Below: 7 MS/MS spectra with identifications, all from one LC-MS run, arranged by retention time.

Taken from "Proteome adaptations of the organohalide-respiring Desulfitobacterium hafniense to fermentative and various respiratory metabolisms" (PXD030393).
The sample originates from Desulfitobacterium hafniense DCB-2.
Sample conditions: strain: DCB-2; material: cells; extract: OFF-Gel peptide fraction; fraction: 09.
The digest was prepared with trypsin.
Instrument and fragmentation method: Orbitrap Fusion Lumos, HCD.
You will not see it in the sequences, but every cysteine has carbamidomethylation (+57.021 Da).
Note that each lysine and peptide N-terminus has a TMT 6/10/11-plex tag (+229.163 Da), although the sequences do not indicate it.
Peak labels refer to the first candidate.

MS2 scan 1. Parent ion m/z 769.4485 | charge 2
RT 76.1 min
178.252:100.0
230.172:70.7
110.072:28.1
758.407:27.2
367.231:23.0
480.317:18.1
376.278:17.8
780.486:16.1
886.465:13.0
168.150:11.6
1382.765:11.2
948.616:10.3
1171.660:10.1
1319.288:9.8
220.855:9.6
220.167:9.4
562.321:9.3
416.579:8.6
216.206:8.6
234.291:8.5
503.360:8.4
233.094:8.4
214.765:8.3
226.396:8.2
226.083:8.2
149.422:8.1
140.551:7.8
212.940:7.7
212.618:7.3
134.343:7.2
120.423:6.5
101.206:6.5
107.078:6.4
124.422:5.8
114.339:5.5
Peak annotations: {"110.072": "imm. H", "230.172": "intact tag", "367.231": "b1", "376.278": "y1", "480.317": "b2", "758.407": "b4", "780.486": "y4", "886.465": "b5", "1171.660": "y7"}
Rank 1: HLYDQLYK (98%)
PTMs: only the fixed ones; Theoretical neutral mass: 1536.8706 Da; Error: +7.7 ppm; Bond coverage: 5 of 7; Organism: Desulfitobacterium hafniense; Order taken from the database: Y3-D4, L6-Y7

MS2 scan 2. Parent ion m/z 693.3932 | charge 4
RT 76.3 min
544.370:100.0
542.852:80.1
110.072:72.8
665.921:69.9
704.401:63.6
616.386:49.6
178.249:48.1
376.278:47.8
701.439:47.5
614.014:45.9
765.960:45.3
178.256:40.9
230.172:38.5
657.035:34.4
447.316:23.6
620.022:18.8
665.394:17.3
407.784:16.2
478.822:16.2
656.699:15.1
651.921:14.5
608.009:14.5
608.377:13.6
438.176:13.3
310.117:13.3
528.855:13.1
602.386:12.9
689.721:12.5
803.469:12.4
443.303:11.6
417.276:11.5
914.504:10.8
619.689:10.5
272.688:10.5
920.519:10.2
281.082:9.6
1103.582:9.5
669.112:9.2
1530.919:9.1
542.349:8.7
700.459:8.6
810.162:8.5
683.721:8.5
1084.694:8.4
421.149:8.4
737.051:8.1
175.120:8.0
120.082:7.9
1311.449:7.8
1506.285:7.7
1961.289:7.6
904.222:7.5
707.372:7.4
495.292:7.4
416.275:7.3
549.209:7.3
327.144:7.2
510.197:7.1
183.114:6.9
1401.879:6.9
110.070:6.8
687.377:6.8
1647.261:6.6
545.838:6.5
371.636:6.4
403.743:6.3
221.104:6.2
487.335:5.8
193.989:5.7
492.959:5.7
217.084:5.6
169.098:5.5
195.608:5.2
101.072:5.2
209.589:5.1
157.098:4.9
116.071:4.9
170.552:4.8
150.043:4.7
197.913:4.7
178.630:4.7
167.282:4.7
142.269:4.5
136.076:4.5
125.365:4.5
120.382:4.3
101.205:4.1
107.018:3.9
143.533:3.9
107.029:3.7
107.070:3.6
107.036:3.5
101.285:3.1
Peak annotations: {"101.072": "imm. Q", "110.072": "imm. H", "120.082": "imm. F", "169.098": "internal PA", "230.172": "intact tag", "272.688": "y3^2", "310.117": "internal HGD", "376.278": "y1", "407.784": "b3^2", "438.176": "internal HGDQ", "443.303": "b4^2", "447.316": "y2", "478.822": "b5^2", "542.852": "b6^2", "544.370": "y3", "614.014": "b13^3", "616.386": "b7^2", "656.699": "b14^3", "657.035": "b14^3 iso1", "665.921": "b8^2", "687.377": "y4-NH3", "689.721": "b15^3", "701.439": "b9^2", "704.401": "y4", "765.960": "b10^2", "803.469": "y5", "914.504": "y6-NH3", "920.519": "b13^2", "1084.694": "b6", "1103.582": "y8", "1401.879": "b9", "1530.919": "b10"}
Rank 1: KVQAAQFVAEHGDQVCPAK (99%)
PTMs: only the fixed ones; Theoretical neutral mass: 2769.5205 Da; Error: +8.4 ppm; Bond coverage: 15 of 18; Organism: Desulfitobacterium hafniense; Order taken from the database: K1-Q3, G12-D13

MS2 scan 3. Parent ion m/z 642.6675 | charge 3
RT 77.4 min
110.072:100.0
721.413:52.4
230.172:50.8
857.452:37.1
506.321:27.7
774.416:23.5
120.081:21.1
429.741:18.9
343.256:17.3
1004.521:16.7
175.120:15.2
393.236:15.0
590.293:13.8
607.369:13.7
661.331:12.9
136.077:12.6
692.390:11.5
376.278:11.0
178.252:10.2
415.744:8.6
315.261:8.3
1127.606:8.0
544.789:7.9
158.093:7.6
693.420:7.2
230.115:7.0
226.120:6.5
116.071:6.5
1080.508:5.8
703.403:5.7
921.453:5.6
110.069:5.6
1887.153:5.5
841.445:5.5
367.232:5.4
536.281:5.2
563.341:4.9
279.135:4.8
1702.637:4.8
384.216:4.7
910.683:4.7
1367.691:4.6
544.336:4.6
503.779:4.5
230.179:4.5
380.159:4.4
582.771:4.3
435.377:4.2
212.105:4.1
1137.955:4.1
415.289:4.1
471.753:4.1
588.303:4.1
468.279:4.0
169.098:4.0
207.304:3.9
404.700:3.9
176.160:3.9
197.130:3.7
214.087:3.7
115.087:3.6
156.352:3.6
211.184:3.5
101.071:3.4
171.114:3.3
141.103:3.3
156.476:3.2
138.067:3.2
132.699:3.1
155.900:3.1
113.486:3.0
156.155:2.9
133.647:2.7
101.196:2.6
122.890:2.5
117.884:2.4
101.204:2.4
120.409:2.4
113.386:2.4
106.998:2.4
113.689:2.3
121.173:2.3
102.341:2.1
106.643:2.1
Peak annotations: {"101.071": "imm. Q", "110.072": "imm. H", "120.081": "imm. F", "136.077": "imm. Y", "158.093": "y1-NH3", "175.120": "y1", "212.105": "internal TQ-H2O", "230.115": "internal TQ", "230.172": "intact tag", "315.261": "a1", "343.256": "b1", "429.741": "b5^2", "506.321": "b2", "590.293": "y5", "607.369": "b3", "661.331": "y6", "693.420": "a4", "703.403": "b4-H2O", "721.413": "b4", "774.416": "y7", "841.445": "b5-NH3", "857.452": "y8-CH4SO", "921.453": "y8", "1004.521": "y9-CH4SO"}
Rank 1: LYTNHFM(ox)LAGTQER (99%)
PTMs: oxidation on M7; Theoretical neutral mass: 1924.9668 Da; Error: +7.2 ppm; Bond coverage: 10 of 13; Organism: Desulfitobacterium hafniense; Order taken from the database: G10-E13

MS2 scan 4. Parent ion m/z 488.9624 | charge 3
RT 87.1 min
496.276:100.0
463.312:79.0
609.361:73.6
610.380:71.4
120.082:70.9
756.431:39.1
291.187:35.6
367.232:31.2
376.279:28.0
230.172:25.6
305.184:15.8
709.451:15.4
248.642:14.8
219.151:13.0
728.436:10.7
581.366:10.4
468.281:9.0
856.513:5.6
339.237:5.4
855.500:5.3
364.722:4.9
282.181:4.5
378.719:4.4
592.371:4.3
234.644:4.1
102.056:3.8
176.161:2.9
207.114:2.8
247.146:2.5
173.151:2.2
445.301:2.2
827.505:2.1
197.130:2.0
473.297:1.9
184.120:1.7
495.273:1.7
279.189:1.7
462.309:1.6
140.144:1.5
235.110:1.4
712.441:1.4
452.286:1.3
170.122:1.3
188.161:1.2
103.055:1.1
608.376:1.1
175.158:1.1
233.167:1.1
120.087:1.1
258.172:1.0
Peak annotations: {"102.056": "imm. E", "120.082": "imm. F", "184.120": "b1^2", "207.114": "internal FS-CO", "219.151": "internal FV-CO", "230.172": "intact tag", "235.110": "internal FS", "247.146": "internal FV", "248.642": "b2^2", "305.184": "b3^2", "339.237": "a1", "367.232": "b1", "376.279": "y1", "378.719": "b4^2", "445.301": "y2-H2O", "463.312": "y2", "468.281": "a2", "496.276": "b2", "581.366": "a3", "592.371": "y3-H2O", "609.361": "b3", "610.380": "y3", "709.451": "y4", "728.436": "a4", "756.431": "b4", "827.505": "a5", "855.500": "b5", "856.513": "y5"}
Rank 1: HEIFVFSK (99%)
PTMs: only the fixed ones; Theoretical neutral mass: 1463.8542 Da; Error: +7.6 ppm; Bond coverage: 7 of 7; Organism: Desulfitobacterium hafniense; Order taken from the database: none

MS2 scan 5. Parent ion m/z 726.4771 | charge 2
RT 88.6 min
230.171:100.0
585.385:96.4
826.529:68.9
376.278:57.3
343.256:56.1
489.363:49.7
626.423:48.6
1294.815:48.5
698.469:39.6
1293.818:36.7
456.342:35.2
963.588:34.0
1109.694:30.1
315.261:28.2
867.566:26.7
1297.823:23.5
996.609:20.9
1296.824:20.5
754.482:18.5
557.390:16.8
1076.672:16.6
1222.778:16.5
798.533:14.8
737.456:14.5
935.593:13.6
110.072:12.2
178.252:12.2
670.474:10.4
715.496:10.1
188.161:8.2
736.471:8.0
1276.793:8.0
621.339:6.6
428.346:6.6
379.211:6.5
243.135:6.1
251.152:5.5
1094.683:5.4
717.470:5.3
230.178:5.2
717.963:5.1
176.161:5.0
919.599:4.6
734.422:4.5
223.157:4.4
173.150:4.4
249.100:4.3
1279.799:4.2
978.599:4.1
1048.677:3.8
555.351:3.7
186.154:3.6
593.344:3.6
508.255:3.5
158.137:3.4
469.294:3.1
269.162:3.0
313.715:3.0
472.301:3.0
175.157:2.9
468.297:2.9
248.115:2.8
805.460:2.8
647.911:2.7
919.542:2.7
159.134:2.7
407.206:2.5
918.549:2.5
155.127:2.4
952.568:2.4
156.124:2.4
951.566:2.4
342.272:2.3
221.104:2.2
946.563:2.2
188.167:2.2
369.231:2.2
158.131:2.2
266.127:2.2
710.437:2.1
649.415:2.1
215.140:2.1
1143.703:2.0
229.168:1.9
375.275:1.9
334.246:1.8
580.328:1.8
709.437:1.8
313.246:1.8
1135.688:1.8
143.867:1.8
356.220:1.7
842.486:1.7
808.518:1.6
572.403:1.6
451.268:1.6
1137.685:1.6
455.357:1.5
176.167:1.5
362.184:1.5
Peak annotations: {"110.072": "imm. H", "215.140": "internal LE-CO", "223.157": "internal HL-CO", "230.171": "intact tag", "243.135": "internal LE", "251.152": "internal HL", "266.127": "internal QH", "315.261": "a1", "343.256": "b1", "356.220": "internal LEI", "369.231": "y4-NH3^2", "376.278": "y1", "379.211": "internal IQH", "428.346": "a2", "456.342": "b2", "489.363": "y2", "508.255": "internal EIQH", "555.351": "y7^2", "557.390": "a3", "585.385": "b3", "626.423": "y3", "670.474": "a4", "698.469": "b4", "717.470": "p-H2O^2", "717.963": "p-NH3^2", "736.471": "y4-H2O", "737.456": "y4-NH3", "754.482": "y4", "798.533": "a5", "808.518": "b5-H2O", "826.529": "b5", "867.566": "y5", "935.593": "a6", "946.563": "b6-NH3", "963.588": "b6", "978.599": "y6-H2O", "996.609": "y6", "1048.677": "a7", "1076.672": "b7", "1109.694": "y7"}
Rank 1: LLEIQHLK (99%)
PTMs: only the fixed ones; Theoretical neutral mass: 1450.9277 Da; Error: +8.2 ppm; Bond coverage: 7 of 7; Organism: Desulfitobacterium hafniense; Order taken from the database: none

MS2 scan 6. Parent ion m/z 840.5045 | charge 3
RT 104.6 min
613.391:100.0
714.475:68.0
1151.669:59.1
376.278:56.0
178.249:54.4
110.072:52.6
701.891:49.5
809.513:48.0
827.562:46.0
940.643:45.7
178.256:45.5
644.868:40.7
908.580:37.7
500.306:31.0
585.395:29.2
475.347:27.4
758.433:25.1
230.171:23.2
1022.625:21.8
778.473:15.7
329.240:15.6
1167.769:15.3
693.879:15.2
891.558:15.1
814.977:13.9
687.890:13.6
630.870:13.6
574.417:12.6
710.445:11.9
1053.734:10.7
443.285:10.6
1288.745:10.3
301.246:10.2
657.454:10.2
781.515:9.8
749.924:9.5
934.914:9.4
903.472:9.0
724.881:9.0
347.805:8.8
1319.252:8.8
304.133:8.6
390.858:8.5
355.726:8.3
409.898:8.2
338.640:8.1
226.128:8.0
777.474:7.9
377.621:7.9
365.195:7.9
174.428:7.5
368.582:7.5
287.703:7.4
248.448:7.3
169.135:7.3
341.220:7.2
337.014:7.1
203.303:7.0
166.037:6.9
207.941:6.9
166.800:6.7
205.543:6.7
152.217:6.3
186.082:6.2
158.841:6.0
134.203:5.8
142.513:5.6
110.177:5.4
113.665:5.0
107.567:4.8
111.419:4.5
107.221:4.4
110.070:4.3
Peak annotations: {"110.072": "imm. H", "230.171": "intact tag", "301.246": "a1", "304.133": "internal GM(ox)V", "329.240": "b1", "341.220": "internal NLL", "365.195": "internal HNL", "376.278": "y1", "443.285": "b2", "475.347": "y2", "500.306": "b3", "574.417": "y3", "585.395": "a4", "613.391": "b4", "644.868": "b10^2", "657.454": "y4-CH4SO", "701.891": "b11^2", "710.445": "b5", "714.475": "y5-CH4SO", "749.924": "b12-NH3^2", "758.433": "b12^2", "778.473": "y5", "781.515": "a6", "809.513": "b6", "814.977": "b13^2", "827.562": "y6-CH4SO", "891.558": "y6", "908.580": "b7", "940.643": "y7-CH4SO", "1022.625": "b8", "1053.734": "y8-CH4SO", "1151.669": "b9", "1167.769": "y9-CH4SO"}
Rank 1: VNGLPVVNEHNLLIGM(ox)VVK (99%)
PTMs: oxidation on M16; Theoretical neutral mass: 2518.4711 Da; Error: +8.2 ppm; Bond coverage: 17 of 18; Organism: Desulfitobacterium hafniense; Order taken from the database: G15-M16

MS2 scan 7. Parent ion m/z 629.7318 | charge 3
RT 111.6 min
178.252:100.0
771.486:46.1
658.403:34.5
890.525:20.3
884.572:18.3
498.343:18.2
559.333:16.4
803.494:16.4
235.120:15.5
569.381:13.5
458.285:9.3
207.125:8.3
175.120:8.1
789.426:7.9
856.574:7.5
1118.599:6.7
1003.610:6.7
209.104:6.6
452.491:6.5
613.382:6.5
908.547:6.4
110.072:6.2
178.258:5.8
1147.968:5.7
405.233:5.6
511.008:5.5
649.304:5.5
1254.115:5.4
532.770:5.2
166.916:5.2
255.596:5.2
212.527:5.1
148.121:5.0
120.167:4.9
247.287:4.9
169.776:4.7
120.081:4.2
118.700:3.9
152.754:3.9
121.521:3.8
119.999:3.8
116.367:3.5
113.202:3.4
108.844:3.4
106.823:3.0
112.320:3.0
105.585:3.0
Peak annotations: {"110.072": "imm. H", "175.120": "y1", "207.125": "internal PH-CO", "209.104": "internal HA", "235.120": "internal PH", "458.285": "b2", "498.343": "y4", "559.333": "b3", "569.381": "y5", "658.403": "b4", "771.486": "b5", "803.494": "y7", "856.574": "a6", "884.572": "b6", "890.525": "y8", "1003.610": "y9"}
Rank 1: IDTVLLISPHAPLLR (99%)
PTMs: only the fixed ones; Theoretical neutral mass: 1886.1556 Da; Error: +9.5 ppm; Bond coverage: 10 of 14; Organism: Desulfitobacterium hafniense; Order taken from the database: I1-D2, P9-H10, P12-L14